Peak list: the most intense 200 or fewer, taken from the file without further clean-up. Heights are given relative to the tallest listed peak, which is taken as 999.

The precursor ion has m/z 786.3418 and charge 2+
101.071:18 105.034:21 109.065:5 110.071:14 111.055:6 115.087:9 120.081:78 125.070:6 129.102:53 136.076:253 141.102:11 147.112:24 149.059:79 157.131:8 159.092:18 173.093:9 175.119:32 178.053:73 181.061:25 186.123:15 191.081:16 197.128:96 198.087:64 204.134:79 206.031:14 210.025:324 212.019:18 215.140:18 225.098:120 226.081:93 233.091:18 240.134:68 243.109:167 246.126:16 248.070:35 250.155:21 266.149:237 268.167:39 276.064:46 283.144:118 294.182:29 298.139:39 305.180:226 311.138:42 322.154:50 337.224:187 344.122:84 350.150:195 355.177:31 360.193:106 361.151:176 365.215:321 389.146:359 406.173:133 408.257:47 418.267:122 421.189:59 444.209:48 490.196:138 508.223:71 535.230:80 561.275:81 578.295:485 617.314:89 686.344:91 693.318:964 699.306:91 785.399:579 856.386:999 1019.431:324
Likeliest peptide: QNYFYYN(+0.98)C(+57.02)LTGK
Probability: 0.99
Molecular formula: C72H98N16O22S
Calculated mass: 1570.6762 Da
Intensity explained: 60%
Bonds covered: 10 of 11
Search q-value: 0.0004
Protein match: Betaine lipid synthase (BTA1, Q6DN05)
Protein's organism: Chlamydomonas reinhardtii
Precursor neutral mass: 1570.669 Da
Ions assigned:
  147.112 y1
  204.134 y2
  305.180 y3
  418.267 y4
  578.295 y5
  693.318 y6
  856.386 y7
  1019.431 y8
  243.109 b2
  406.173 b3
  129.102 y1-H2O
  186.123 y2-H2O
  561.275 y5-NH3
  225.098 b2-H2O
  226.081 b2-NH3
  389.146 b3-NH3
  535.230 b4-H2O
  101.071 a1
  197.128 LT-H2O internal
  215.140 LT internal
  248.070 N(+0.98)C(+57.02)-CO internal
  276.064 N(+0.98)C(+57.02) internal
  283.144 YF-CO internal
  311.138 YF internal
  490.196 N(+0.98)C(+57.02)LT internal
  120.081 immonium F
  136.076 immonium Y

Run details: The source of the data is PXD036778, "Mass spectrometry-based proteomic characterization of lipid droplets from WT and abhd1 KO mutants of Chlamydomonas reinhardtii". The sample material stems from Chlamydomonas reinhardtii. Digested with trypsin. MS/MS acquired on Q Exactive HF.